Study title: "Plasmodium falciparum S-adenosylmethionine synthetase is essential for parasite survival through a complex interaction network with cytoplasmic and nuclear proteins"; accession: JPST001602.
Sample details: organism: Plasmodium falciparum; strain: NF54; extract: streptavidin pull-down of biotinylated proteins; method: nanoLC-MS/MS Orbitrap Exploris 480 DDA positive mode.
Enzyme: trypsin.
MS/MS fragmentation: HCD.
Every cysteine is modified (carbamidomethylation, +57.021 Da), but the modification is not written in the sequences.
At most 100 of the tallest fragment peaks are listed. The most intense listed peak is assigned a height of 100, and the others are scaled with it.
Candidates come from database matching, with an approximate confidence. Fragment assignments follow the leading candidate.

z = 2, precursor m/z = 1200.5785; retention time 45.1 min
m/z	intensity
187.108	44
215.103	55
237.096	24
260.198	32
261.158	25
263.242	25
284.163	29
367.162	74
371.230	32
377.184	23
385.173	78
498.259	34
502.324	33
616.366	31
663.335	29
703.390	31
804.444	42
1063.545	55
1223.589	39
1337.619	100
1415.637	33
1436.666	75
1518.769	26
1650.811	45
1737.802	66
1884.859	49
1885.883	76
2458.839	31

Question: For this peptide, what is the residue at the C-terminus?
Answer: K, lysine.

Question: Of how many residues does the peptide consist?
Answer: The peptide is 21 residues long.

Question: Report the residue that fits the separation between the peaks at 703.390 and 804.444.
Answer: It works out to 101.054, which fits threonine (T) (residue mass 101.048).

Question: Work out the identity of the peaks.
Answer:
260.198: y2
502.324: y4
616.366: y5
703.390: y6
804.444: y7
1223.589: y10
1436.666: y12
1650.811: y14
1737.802: y15
1884.859: y16
215.103: b2
663.335: b6
1063.545: b10
1337.619: b12
371.230: y3-H2O
385.173: b4-H2O
498.259: b5-H2O
187.108: a2
261.158: internal LF

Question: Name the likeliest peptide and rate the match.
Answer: DVSTLFSDVVNCMQTSNIELK
Confidence: firm, 99%

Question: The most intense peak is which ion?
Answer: Ion: b12. m/z: 1337.619. Corresponds to the first 12 residues (DVSTLFSDVVNC), charge 1+.

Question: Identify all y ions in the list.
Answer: y2, y4, y5, y6, y7, y10, y12, y14, y15 and y16.

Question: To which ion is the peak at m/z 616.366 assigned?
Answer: At m/z 616.366: y5, corresponding to the last 5 residues (NIELK), charge 1+.

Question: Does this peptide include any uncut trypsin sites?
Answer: Missed cleavages: none.